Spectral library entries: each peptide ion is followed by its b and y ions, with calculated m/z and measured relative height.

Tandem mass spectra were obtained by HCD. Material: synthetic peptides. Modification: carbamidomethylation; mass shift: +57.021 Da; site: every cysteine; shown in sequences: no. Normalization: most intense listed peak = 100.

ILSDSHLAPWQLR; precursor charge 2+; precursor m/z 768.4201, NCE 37
1. 175.119=18 (y1)
2. 227.175=12 (b2)
3. 288.203=6 (y2)
4. 314.207=1 (b3)
5. 416.262=5 (y3)
6. 429.234=2 (b4)
7. 510.791=6 (y8++)
8. 516.266=2 (b5)
9. 554.307=2 (y9++)
10. 602.341=4 (y4)
11. 653.325=20 (b6)
12. 655.336=4 (y11++)
13. 699.394=87 (y5)
14. 711.878=3 (y12++)
15. 766.409=8 (b7)
16. 770.431=100 (y6)
17. 837.446=5 (b8)
18. 883.515=62 (y7)
19. 1020.574=15 (y8)
20. 1107.606=16 (y9)
21. 1222.633=6 (y10)
22. 1309.665=20 (y11)
23. 1422.749=2 (y12)

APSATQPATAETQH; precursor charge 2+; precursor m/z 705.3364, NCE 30
1. 156.077=29 (y1)
2. 169.097=12 (b2)
3. 256.129=15 (b3)
4. 327.166=13 (b4)
5. 385.183=8 (y3)
6. 428.214=8 (b5)
7. 514.226=8 (y4)
8. 556.273=23 (b6)
9. 585.263=11 (y5)
10. 669.818=14 (y13++)
11. 686.310=9 (y6)
12. 757.348=6 (y7)
13. 854.400=100 (y8)
14. 1083.506=17 (y10)
15. 1241.576=8 (y12)

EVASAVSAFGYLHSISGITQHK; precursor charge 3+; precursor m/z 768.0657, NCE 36
1. 147.113=60 (y1)
2. 229.118=95 (b2)
3. 284.172=78 (y2)
4. 300.155=18 (b3)
5. 458.225=17 (b5)
6. 513.278=39 (y4)
7. 554.299=48 (y10++)
8. 683.383=16 (y6)
9. 720.883=24 (y13++)
10. 770.416=54 (y7)
11. 794.418=45 (y14++)
12. 829.936=52 (y15++)
13. 873.452=64 (y16++)
14. 883.500=23 (y8)
15. 922.986=20 (y17++)
16. 970.532=100 (y9)
17. 1078.542=13 (b21++)
18. 1107.591=99 (y10)
19. 1220.675=22 (y11)
20. 1383.738=17 (y12)
21. 1440.759=15 (y13)

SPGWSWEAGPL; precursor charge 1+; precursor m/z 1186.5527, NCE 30
1. 185.092=17 (b2)
2. 229.155=64 (y2)
3. 242.114=42 (b3)
4. 286.176=34 (y3)
5. 357.213=21 (y4)
6. 428.193=100 (b4)
7. 515.225=33 (b5)
8. 672.335=14 (y6)
9. 701.304=37 (b6)
10. 830.347=77 (b7)
11. 901.384=61 (b8)
12. 958.405=28 (b9)

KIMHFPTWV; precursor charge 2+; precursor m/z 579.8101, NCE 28
1. 118.086=23 (y1)
2. 242.186=3 (b2)
3. 304.166=78 (y2)
4. 373.227=10 (b3)
5. 377.707=7 (b6++)
6. 405.213=8 (y3)
7. 428.231=31 (b7++)
8. 502.266=66 (y4)
9. 510.286=42 (b4)
10. 521.271=83 (b8++)
11. 649.334=28 (y5)
12. 657.354=85 (b5)
13. 754.407=9 (b6)
14. 786.393=12 (y6)
15. 855.455=100 (b7)
16. 917.434=15 (y7)
17. 1030.518=10 (y8)
18. 1041.534=32 (b8)

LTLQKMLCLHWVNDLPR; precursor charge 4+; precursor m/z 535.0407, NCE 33
1. 175.119=31 (y1)
2. 215.139=55 (b2)
3. 272.172=60 (y2)
4. 385.256=75 (y3)
5. 500.283=19 (y4)
6. 518.770=26 (y8++)
7. 561.294=16 (y13+++)
8. 575.312=9 (y9++)
9. 614.326=64 (y5)
10. 641.675=26 (y15+++)
11. 655.327=33 (y10++)
12. 675.357=47 (y16+++)
13. 711.869=40 (y11++)
14. 712.881=15 (b11++)
15. 713.394=70 (y6)
16. 715.417=4 (b6)
17. 777.389=65 (y12++)
18. 841.437=100 (y13++)
19. 876.950=5 (b14++)
20. 899.473=80 (y7)
21. 905.466=15 (y14++)
22. 988.532=12 (b8)
23. 1036.532=28 (y8)
24. 1149.616=5 (y9)
25. 1309.647=9 (y10)

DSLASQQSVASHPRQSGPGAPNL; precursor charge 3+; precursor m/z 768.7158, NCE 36
1. 132.102=12 (y1)
2. 203.066=36 (b2)
3. 246.145=22 (y2)
4. 316.150=38 (b3)
5. 343.198=100 (y3)
6. 387.187=23 (b4)
7. 414.235=4 (y4)
8. 474.219=6 (b5)
9. 568.309=10 (y6)
10. 606.286=4 (b12++)
11. 625.330=8 (y7)
12. 659.337=4 (y13++)
13. 694.855=4 (y14++)
14. 712.362=6 (y8)
15. 787.905=6 (y16++)
16. 851.935=5 (y17++)
17. 945.956=8 (b19++)
18. 959.480=18 (y19++)
19. 981.475=14 (b20++)
20. 994.998=9 (y20++)
21. 1093.575=37 (y11)
22. 1230.634=8 (y12)
23. 1317.666=8 (y13)

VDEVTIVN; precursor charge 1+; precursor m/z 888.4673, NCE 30
1. 133.061=8 (y1)
2. 215.103=25 (b2)
3. 232.129=26 (y2)
4. 344.145=100 (b3)
5. 443.214=26 (b4)
6. 544.261=32 (b5)
7. 657.345=20 (b6)

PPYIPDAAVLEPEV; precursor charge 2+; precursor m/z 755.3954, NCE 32
1. 118.086=2 (y1)
2. 247.129=9 (y2)
3. 344.182=100 (y3)
4. 358.176=10 (b3)
5. 471.260=38 (b4)
6. 568.313=3 (b5)
7. 683.340=7 (b6)
8. 754.377=6 (b7)
9. 825.414=23 (b8)
10. 924.483=31 (b9)
11. 1037.567=12 (b10)
12. 1166.609=27 (b11)

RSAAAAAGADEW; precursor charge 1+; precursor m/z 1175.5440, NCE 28
1. 244.140=2 (b2)
2. 315.178=2 (b3)
3. 386.215=2 (b4)
4. 457.252=2 (b5)
5. 528.289=2 (b6)
6. 599.326=3 (b7)
7. 648.262=1 (y6)
8. 656.347=2 (b8)
9. 719.299=1 (y7)
10. 727.385=3 (b9)
11. 842.411=100 (b10)
12. 971.454=20 (b11)

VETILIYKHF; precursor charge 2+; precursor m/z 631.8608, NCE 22
1. 166.086=66 (y1)
2. 229.118=63 (b2)
3. 303.145=44 (y2)
4. 330.166=39 (b3)
5. 431.240=10 (y3)
6. 443.250=25 (b4)
7. 517.805=86 (y8++)
8. 549.321=43 (b9++)
9. 556.334=28 (b5)
10. 582.327=26 (y9++)
11. 594.303=53 (y4)
12. 669.418=15 (b6)
13. 707.388=65 (y5)
14. 820.472=100 (y6)
15. 933.556=33 (y7)
16. 960.576=8 (b8)
17. 1034.603=76 (y8)

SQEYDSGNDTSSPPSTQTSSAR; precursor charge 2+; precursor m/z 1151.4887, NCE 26
1. 175.119=4 (y1)
2. 216.098=5 (b2)
3. 246.156=2 (y2)
4. 333.188=3 (y3)
5. 345.140=8 (b3)
6. 420.220=4 (y4)
7. 508.204=1 (b4)
8. 521.268=5 (y5)
9. 623.231=4 (b5)
10. 649.326=6 (y6)
11. 710.263=4 (b6)
12. 750.374=6 (y7)
13. 767.284=1 (b7)
14. 837.406=2 (y8)
15. 881.327=2 (b8)
16. 934.459=9 (y9)
17. 979.422=3 (y19++)
18. 996.354=2 (b9)
19. 1031.512=100 (y10)
20. 1043.943=4 (y20++)
21. 1097.402=5 (b10)
22. 1118.544=19 (y11)
23. 1184.434=2 (b11)
24. 1205.576=15 (y12)
25. 1271.466=8 (b12)
26. 1306.623=8 (y13)
27. 1421.650=5 (y14)
28. 1535.693=4 (y15)
29. 1592.715=5 (y16)
30. 1679.747=6 (y17)
31. 1794.774=4 (y18)

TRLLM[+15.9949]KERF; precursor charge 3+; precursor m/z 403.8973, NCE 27
1. 166.086=4 (y1)
2. 186.124=2 (b3++)
3. 242.666=5 (b4++)
4. 258.156=18 (b2)
5. 290.166=14 (y4++)
6. 316.183=5 (b5++)
7. 322.187=17 (y2)
8. 363.684=19 (y5++)
9. 371.240=55 (b3)
10. 420.226=5 (y6++)
11. 451.230=100 (y3)
12. 476.768=7 (y7++)
13. 484.324=97 (b4)
14. 522.803=4 (b8++)
15. 554.818=7 (y8++)
16. 579.325=88 (y4)
17. 631.360=16 (b5)
18. 726.360=12 (y5)